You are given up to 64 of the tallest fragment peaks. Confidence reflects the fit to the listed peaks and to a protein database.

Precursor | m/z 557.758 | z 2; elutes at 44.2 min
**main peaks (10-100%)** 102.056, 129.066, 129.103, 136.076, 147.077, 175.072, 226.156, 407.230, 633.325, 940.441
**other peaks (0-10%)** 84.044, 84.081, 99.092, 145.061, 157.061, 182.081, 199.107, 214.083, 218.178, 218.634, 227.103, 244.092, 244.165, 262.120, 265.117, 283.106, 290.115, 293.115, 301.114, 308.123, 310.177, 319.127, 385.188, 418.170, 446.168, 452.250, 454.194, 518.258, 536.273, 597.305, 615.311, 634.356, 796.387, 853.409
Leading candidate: SSSGYPEPKY (99%)
Modified residues: none | Formula: C50H71N11O18 | Share of listed intensity explained: 85% | Backbone bonds with an ion: 8 of 9 | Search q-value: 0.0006 | Source protein: E3 ubiquitin-protein ligase Praja-1 (PJA1, Q8NG27) | Observed mass: 1113.501 Da | Stretches of unproven order: none
Peak labels:
immonium E-H2O	84.044
immonium K-NH3	84.081
immonium E	102.056
immonium Y	136.076
internal SG	145.061
a2	147.077
b2-H2O	157.061
b2	175.072
y1	182.081
internal PE-CO	199.107
internal PK	226.156
internal PE	227.103
b3-H2O	244.092
internal SGY-H2O	290.115
b4-H2O	301.114
internal SGY	308.123
y2	310.177
b4	319.127
y3	407.230
internal PEPK	452.250
y4-H2O	518.258
y4	536.273
y5-H2O	615.311
y5	633.325
y6	796.387
y7	853.409
y8	940.441

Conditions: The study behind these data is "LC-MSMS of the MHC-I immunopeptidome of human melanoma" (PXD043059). Origin (species): Homo sapiens. Digestion enzyme: none used. These spectra were measured on orbitrap.